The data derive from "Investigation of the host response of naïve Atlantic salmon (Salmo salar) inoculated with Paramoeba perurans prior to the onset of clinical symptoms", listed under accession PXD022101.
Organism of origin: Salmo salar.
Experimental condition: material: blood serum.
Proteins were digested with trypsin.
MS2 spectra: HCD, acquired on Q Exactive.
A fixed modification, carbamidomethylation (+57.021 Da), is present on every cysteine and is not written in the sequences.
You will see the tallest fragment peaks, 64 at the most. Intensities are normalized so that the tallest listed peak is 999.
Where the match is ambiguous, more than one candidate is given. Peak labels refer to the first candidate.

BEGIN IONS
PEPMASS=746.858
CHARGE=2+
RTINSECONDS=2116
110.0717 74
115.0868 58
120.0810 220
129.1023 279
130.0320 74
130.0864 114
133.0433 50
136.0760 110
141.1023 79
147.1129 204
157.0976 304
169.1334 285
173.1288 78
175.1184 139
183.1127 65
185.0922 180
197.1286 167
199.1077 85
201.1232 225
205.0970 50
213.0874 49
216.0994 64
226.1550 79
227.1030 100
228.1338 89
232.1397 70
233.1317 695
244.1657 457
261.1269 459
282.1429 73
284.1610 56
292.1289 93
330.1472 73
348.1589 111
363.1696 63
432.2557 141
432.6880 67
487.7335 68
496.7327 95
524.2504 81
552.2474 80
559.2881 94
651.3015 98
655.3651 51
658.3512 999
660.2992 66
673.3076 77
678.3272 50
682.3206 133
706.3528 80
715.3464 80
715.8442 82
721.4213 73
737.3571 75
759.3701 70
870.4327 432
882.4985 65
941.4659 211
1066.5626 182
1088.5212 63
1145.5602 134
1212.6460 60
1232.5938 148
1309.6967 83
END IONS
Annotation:
ion	m/z
y(1)+	175.1184
y(2)+	232.1397
y(4)+	432.2557
y(6)+	658.3512
y(8)+	870.4327
y(9)+	941.4659
y(11)+	1145.5602
y(12)+	1232.5938
b(2)+	261.1269
b(3)+	348.1589
b(5)+	552.2474
b(2)-CH4SO+	197.1286
b(3)-CH4SO+	284.1610
b(3)-H2O+	330.1472
b(6)-CH4SO+	559.2881
a(2)+	233.1317
a(5)+	524.2504
internal LS-CO	173.1288
internal LS-H2O	183.1127
internal PD-CO	185.0922
internal PE-CO	199.1077
internal LS	201.1232
internal GF	205.0970
internal PD	213.0874
internal PE	227.1030
internal SGF	292.1289
Imm-F	120.0810
Ranking: {"M[+15.9949]LSGFAPDPESLGR": "confident"}
Modifications: oxidation on M1; Share of listed intensity explained: 56%; Bonds covered: 8 of 13; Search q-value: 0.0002; Protein: Alpha-2-macroglobulin (LOC106612537, A0ABM3FAY5); Protein positions: 1387-1400